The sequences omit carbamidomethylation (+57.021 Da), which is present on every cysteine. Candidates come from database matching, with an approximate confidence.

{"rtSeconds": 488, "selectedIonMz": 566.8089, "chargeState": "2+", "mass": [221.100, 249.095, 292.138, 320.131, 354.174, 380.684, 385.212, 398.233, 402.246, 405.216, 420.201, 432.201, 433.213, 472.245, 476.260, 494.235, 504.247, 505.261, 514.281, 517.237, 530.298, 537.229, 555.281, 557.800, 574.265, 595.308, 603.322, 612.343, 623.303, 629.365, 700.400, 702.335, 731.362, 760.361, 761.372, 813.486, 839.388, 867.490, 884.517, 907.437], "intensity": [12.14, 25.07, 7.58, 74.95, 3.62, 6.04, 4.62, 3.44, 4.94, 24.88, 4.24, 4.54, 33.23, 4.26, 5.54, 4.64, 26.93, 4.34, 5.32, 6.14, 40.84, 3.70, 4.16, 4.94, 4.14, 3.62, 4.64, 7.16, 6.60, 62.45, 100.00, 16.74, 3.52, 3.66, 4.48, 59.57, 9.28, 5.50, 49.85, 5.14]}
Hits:
1. [Glu->pyro-Glu]-EHALAVQVQR (prob. 75%)
Ions assigned: 221.10 a2 | 249.10 b2 | 292.14 a3 | 320.13 b3 | 385.21 y3-NH3 | 398.23 int. AVQV | 402.25 y3 | 433.21 b4 | 504.25 b5 | 530.30 y4 | 557.80 prec-H2O(2+) | 603.32 b6 | 612.34 y5-NH3 | 629.37 y5 | 700.40 y6 | 813.49 y7 | 867.49 y8-NH3 | 884.52 y8

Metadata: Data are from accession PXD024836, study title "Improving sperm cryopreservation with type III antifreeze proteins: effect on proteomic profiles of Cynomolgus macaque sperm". Conditions of this sample: organism: Macaca fascicularis; material: sperm. The digesting enzyme was trypsin. MS used: timsTOF Pro.